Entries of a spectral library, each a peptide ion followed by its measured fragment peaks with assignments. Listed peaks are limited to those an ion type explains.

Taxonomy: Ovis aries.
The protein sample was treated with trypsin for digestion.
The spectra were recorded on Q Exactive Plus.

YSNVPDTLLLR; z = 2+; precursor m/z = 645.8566
827.497 = 100% (y7)
136.076 = 48% (Imm-Y)
615.418 = 30% (y5)
365.145 = 17% (b3)
175.119 = 13% (y1)
347.135 = 12% (b3-H2O)
223.108 = 9% (a2)
158.092 = 8% (y1-NH3)
251.102 = 8% (b2)
202.082 = 6% (SN internal)
1040.609 = 6% (y9)
730.444 = 6% (y6)
926.569 = 5% (y8)
427.218 = 4% (PDTL internal)
233.091 = 4% (b2-H2O)
540.302 = 4% (PDTLL internal)
314.133 = 4% (PDT internal)
810.476 = 4% (y7-NH3)
1127.640 = 3% (y10)
Reliability: 99%